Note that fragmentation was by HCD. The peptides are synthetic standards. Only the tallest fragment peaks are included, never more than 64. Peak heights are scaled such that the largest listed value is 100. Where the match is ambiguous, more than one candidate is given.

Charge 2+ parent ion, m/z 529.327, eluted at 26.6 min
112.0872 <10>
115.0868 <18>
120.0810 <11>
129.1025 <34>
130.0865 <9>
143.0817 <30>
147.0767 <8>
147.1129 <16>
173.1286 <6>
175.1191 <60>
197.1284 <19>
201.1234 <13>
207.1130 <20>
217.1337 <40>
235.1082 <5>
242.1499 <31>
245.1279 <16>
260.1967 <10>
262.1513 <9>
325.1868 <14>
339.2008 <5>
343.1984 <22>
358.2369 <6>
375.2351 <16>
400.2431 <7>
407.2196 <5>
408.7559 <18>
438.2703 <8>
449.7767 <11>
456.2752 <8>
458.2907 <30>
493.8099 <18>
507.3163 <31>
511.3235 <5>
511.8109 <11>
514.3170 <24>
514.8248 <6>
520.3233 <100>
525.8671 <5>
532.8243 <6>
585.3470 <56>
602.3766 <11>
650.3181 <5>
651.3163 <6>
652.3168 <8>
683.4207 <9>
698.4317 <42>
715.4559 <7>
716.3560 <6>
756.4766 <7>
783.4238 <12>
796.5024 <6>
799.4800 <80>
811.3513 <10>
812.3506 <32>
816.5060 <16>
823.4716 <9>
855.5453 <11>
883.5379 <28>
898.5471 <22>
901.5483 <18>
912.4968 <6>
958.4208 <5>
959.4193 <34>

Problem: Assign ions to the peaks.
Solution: y1 +R 175.12; y2 +S 262.15; y3 +L 375.24; y5 +AR 602.38; y6 +L 715.46; y6++ 358.24; y7 +T 816.51; y7++ 408.76; y8++ +V 458.29; y9++ +A 493.81; b2 +AA 143.08; b3 +V 242.15; b4 +T 343.20; b7 +LAR 683.42; b8 +L 796.50; b9 +S 883.54; y2-NH3 245.13; y5-NH3 585.35; y6-NH3 698.43; y7-NH3 799.48; y7-NH3++ 400.24; y8-NH3 898.55; y8-NH3++ 449.78; b4-H2O 325.19; b5-H2O 438.27; a2 115.09; a9 855.55; precursor-H2O++ 520.32; int. VT-CO 173.13; int. VT 201.12; Imm-R-NH3 112.09

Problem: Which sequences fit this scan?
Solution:
1. AAVTLARLSR (99%)